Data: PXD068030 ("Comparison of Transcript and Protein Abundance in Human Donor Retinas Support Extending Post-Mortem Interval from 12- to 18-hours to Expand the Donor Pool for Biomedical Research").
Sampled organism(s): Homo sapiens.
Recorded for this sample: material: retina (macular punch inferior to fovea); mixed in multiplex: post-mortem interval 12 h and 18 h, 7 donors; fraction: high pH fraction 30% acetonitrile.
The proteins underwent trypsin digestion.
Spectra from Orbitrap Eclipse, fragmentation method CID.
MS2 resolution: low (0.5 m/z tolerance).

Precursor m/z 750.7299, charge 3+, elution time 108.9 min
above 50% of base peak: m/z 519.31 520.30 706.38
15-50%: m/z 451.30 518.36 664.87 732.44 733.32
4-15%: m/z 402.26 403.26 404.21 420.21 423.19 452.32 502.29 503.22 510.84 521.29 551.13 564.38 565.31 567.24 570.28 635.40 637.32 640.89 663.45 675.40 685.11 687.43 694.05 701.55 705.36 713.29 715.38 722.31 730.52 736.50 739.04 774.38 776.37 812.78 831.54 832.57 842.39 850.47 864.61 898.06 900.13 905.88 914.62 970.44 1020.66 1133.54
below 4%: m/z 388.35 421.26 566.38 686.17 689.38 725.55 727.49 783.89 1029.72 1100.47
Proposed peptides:
* (+304.21)-ASSIIDELFQDR(+0.98)FFTR - toss-up
Precursor neutral mass: 2249.168 Da
Marked peaks: y3 at 423.19; b7++ at 510.84; b8++ at 567.24; y4 at 570.28; a4 at 635.40; b9++ at 640.89; b4 at 663.45; y5 at 727.49; b5 at 776.37; y6 at 842.39; b13++ at 914.62; y7 at 970.44; b7 at 1020.66; b8 at 1133.54